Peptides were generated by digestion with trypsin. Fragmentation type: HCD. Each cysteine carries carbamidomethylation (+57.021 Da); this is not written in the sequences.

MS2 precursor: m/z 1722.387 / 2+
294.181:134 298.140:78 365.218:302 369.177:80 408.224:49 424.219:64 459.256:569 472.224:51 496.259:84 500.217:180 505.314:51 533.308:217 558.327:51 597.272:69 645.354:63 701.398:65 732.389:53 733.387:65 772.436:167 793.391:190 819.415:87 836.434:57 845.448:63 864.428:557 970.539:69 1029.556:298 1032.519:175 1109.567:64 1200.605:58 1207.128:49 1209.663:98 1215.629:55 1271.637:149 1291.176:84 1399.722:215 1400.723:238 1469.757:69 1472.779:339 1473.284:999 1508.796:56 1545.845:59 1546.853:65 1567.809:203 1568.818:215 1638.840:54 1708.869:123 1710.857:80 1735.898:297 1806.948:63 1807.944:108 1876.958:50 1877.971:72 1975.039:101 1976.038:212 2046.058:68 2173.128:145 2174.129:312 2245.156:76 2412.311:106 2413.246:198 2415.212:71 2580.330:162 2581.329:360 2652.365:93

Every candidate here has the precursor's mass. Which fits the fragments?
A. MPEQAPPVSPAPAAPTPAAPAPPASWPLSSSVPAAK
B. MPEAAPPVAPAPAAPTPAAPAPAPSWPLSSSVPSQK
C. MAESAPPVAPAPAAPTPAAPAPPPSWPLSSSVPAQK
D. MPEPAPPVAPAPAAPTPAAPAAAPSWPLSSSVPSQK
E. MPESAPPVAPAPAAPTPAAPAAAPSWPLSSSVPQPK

B, namely MPEAAPPVAPAPAAPTPAAPAPAPSWPLSSSVPSQK.

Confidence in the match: 99%
Assigned peaks: 459.26 is y4, 558.33 is y5, 645.35 is y6, 732.39 is y7, 819.42 is y8, 1029.56 is y10, 1215.63 is y11, 1399.72 is y13, 1567.81 is y15, 1638.84 is y16, 1735.90 is y17, 1806.95 is y18, 1877.97 is y19, 1975.04 is y20, 2173.13 is y22, 2580.33 is y27, 1472.78 is y31^2+, 500.22 is b5, 597.27 is b6, 793.39 is b8, 864.43 is b9, 1032.52 is b11, 1200.61 is b13, 1271.64 is b14, 1469.76 is b16, 1708.87 is b19, 1876.96 is b21, 2415.21 is b26, 472.22 is a5, 836.43 is a9, 294.18 is internal-PPV, 298.14 is internal-PEA, 365.22 is internal-APPV, 369.18 is internal-PEAA, 408.22 is internal-PAPAA, 533.31 is internal-PPVAPA, 1400.72 is y13 iso1, 1473.28 is y31^2+ iso1, 1568.82 is y15 iso1, 1807.94 is y18 iso1, 1976.04 is y20 iso1, 2174.13 is y22 iso1, 2581.33 is y27 iso1